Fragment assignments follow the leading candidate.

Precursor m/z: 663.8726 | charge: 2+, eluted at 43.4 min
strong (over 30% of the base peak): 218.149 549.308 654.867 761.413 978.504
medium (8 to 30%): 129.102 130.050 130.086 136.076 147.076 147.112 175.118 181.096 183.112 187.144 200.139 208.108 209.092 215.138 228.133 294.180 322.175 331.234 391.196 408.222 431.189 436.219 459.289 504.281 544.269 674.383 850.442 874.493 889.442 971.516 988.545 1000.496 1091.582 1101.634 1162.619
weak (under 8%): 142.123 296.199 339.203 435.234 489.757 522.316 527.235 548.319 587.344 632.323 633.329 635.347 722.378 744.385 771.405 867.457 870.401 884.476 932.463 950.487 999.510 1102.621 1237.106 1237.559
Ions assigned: y1 +K 147.11, y2 +A 218.15, y3 +L 331.23, y4 +Q 459.29, y5 +Q 587.34, y6 +S 674.38, y7 +S 761.41, y8 +I 874.49, y9 +N 988.55, y10 +I 1101.63, b3 +QPI 339.20, y1-18 129.10, y1-17 130.09, y2-18 200.14, y7-17 744.39, y9-17 971.52, b2-18 208.11, b2-17 209.09, b3-17 322.18, b4-18 435.23, b4-17 436.22, b5-18 548.32, b5-17 549.31, b6-18 635.35, b7-18 722.38, b8-18 850.44, b9-18 978.50, b10-18 1091.58, b11-18 1162.62, prec-18^2+ 654.87, internal-IN 228.13, internal-SSQQ 431.19
Peptide: QPINISSQQLAK
Probability correct: 0.99
Formula: C57H99N17O19
Calculated monoisotopic mass: 1325.7303 Da
Cleavages seen: 10 of 11
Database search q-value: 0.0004
Protein's organism: Homo sapiens
Measured neutral mass: 1325.731 Da
Stretches of unproven order: Q1-P2

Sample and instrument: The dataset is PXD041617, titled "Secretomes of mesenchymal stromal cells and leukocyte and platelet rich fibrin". The sample originates from Homo sapiens. Proteolytic enzyme: trypsin. Data were collected with HCD fragmentation on LTQ Orbitrap Elite.